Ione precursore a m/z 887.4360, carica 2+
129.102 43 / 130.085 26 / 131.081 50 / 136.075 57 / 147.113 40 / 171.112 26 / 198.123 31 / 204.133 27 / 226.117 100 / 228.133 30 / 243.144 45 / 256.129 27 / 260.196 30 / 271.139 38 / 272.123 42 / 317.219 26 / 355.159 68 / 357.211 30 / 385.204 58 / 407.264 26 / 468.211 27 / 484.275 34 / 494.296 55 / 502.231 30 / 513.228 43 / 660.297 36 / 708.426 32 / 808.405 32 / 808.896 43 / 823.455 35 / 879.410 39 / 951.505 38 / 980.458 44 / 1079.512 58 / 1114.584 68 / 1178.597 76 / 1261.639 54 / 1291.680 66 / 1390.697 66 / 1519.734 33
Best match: (cam)-TPQEFYQDTLSFLK (prob. 0.90)
Mods: carbamidomethylation on the N-terminus | Bonds covered: 12 of 13 | Order taken from the database: T9-L10
Assignments:
  147.113 y1
  260.196 y2
  407.264 y3
  494.296 y4
  708.426 y6
  823.455 y7
  951.505 y8
  1114.584 y9
  1261.639 y10
  1390.697 y11
  808.405 y13 2+
  256.129 b2
  513.228 b4
  660.297 b5
  129.102 y1-H2O
  130.085 y1-NH3
  131.081 a1
  228.133 a2
  198.123 int. PQ-CO
  226.117 int. PQ
  355.159 int. PQE
  502.231 int. PQEF
  136.075 imm Y

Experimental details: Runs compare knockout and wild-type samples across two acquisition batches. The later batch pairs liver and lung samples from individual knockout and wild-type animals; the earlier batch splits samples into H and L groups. Sample details: material: liver. Proteins were subjected to digestion with trypsin. Fragmentation used: HCD.